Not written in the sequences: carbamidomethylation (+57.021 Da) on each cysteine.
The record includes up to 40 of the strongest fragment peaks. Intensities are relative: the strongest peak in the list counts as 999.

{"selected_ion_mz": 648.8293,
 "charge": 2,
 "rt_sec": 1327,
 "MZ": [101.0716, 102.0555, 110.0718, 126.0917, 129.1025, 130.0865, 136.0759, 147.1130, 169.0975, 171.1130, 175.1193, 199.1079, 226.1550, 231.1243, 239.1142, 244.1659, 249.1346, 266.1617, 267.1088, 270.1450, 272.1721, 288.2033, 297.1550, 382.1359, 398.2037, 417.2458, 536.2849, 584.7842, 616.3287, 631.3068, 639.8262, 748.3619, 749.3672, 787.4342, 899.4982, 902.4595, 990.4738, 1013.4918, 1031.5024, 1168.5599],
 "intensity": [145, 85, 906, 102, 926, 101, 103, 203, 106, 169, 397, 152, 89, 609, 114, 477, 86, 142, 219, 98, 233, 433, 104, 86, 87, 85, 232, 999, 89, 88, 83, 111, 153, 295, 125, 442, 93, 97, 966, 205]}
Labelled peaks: y9²⁺ (584.7842); y8 (1031.5024); immonium H (110.0718); y7 (902.4595); y2 (288.2033); y1 (175.1193); y6 (787.4342); internal HE (267.1088); y9 (1168.5599); immonium Q (101.0716); b2 (266.1617); internal HE-CO (239.1142); y8-H2O (1013.4918); internal HED (382.1359); b2-NH3 (249.1346); y3 (417.2458); immonium E (102.0555); p-H2O²⁺ (639.8262)
Top hit: KHEDLQEEIR [secure, 99%]
PTMs: none
Monoisotopic mass: 1295.6470 Da
Explained intensity: 57%
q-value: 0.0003
Precursor neutral mass: 1295.644 Da

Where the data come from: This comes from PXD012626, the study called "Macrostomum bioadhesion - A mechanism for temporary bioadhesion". Organism(s): Macrostomum lignano. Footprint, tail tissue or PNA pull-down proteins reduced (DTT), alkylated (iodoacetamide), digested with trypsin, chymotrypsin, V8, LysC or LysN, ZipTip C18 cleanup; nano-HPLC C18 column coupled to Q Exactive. The sample: strain: DV1; material: tail tissue; extract: deglycosylated. Enzyme: trypsin. Run on Q Exactive, fragmented with HCD.